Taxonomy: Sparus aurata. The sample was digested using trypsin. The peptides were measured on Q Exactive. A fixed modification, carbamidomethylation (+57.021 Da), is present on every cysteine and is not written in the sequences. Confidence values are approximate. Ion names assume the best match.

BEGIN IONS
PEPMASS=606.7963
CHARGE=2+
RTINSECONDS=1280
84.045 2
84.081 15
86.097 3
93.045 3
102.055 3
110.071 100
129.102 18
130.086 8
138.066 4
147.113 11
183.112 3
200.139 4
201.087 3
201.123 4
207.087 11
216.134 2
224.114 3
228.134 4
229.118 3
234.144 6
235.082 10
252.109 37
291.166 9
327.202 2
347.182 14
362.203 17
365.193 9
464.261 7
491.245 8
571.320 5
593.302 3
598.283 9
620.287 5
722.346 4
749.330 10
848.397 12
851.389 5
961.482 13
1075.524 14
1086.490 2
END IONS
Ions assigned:
ion	m/z
y1	147.113
y2	234.144
y3	291.166
y4	362.203
y5	491.245
y6	620.287
y7	749.330
y8	848.397
y9	961.482
y10	1075.524
b2	252.109
b3	365.193
b4	464.261
b5	593.302
b6	722.346
b7	851.389
y1-H2O	129.102
y1-NH3	130.086
y2-H2O	216.134
b2-NH3	235.082
b3-H2O	347.182
a2	224.114
prec-NH3++	598.283
int NL-CO	200.139
int EA	201.087
int VE-CO	201.123
int NL	228.134
int VE	229.118
int NLV	327.202
Imm-E-H2O	84.045
Imm-K-NH3	84.081
Imm-L/I	86.097
Imm-E	102.055
Imm-H	110.071
Shortlist:
  HNLVEEEAGSK (0.99)
Molecular formula: C50H81N15O20 | Theoretical neutral mass: 1211.5782 Da | Share of listed intensity explained: 93% | Backbone bonds with an ion: 10 of 10 | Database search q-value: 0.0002 | Precursor neutral mass: 1211.578 Da